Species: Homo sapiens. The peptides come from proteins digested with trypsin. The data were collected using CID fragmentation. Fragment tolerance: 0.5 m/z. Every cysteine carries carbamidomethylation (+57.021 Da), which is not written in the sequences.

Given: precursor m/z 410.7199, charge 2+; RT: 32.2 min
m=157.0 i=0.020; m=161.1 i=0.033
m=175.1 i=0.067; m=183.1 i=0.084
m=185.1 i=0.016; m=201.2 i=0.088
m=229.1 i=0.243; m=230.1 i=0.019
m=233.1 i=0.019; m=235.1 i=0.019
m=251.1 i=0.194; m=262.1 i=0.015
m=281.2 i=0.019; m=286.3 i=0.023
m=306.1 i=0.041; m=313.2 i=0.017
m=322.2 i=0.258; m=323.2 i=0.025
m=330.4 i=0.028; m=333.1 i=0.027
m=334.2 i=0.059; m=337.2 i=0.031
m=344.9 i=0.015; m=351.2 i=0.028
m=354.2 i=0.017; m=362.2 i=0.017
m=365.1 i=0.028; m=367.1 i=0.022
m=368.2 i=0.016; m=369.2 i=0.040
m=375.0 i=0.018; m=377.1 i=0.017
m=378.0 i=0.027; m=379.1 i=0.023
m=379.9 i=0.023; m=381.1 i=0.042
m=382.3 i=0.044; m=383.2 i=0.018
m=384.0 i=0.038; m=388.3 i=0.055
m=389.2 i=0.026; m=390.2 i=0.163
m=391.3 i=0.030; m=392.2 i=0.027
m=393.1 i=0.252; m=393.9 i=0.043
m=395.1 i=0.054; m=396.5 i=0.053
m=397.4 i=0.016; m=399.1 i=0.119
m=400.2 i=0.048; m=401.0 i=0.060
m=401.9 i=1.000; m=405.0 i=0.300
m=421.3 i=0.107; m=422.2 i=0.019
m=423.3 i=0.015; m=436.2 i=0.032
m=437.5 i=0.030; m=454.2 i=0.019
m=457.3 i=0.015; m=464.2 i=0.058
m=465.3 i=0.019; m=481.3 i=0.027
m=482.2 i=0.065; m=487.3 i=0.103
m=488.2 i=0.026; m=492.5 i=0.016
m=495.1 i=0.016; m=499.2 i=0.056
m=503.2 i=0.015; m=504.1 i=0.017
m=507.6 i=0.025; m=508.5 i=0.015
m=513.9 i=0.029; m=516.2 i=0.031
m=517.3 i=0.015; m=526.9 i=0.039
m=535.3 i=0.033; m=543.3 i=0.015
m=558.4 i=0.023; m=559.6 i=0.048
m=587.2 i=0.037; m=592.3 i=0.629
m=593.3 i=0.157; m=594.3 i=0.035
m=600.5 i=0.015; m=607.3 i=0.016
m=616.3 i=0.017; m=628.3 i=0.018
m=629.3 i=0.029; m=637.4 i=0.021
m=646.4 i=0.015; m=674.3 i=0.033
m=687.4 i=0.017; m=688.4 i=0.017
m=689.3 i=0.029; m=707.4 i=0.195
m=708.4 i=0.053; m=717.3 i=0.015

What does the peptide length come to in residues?
A total of 7 residues.

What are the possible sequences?
LDGNVFR (prob. 99%)

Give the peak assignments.
y1 at 175.1 | y2 at 322.2 | y3 at 421.3 | y4 at 535.3 | y5 at 592.3 | y6 at 707.4 | b2 at 229.1 | b5 at 499.2 | y6-H2O at 689.3 | b5-H2O at 481.3 | b5-NH3 at 482.2 | b6-NH3 at 629.3 | a2 at 201.2 | prec-H2O++ at 401.9 | y3 M+1 at 422.2 | y5 M+1 at 593.3 | y6 M+1 at 708.4